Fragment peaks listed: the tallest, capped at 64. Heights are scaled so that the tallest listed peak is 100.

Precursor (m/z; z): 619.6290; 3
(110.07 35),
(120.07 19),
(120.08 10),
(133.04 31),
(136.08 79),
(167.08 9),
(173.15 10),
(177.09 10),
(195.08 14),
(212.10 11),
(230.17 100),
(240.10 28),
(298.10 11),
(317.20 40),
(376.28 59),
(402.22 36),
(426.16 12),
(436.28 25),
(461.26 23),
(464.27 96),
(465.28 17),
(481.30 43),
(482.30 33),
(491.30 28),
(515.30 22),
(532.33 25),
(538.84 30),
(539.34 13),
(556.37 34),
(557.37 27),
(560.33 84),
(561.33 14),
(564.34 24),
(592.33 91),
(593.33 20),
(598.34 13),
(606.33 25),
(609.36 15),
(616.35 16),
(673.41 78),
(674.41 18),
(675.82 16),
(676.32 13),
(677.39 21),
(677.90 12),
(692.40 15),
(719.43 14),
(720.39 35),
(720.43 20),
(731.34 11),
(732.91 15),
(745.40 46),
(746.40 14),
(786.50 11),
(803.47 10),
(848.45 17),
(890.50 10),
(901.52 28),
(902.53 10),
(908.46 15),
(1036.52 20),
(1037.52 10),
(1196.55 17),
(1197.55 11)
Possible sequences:
1. (+229.16)-SFT(+79.97)QYS(+79.97)HLQK(+229.16) (30%)
2. (+229.16)-SFTQY(+79.97)S(+79.97)HLQK(+229.16) (25%)
3. (+229.16)-NS(+79.97)YEREMFDK(+229.16) (5%)
Fragment assignments (first sequence): 110.07 [immonium H]; 120.07 [immonium F]; 136.08 [immonium Y]; 317.20 [b1]; 376.28 [y1]; 436.28 [a2]; 461.26 [y5²⁺]; 464.27 [b2]; 465.28 [b2 iso1]; 677.39 [b8²⁺]; 692.40 [b9-H3PO4²⁺]

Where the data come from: Taxonomy: Mus musculus. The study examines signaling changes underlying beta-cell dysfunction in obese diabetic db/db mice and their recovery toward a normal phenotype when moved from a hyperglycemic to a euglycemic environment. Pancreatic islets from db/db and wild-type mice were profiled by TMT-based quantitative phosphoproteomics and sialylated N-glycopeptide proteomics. Low-resolution MS/MS; allow 0.5 m/z on fragment masses.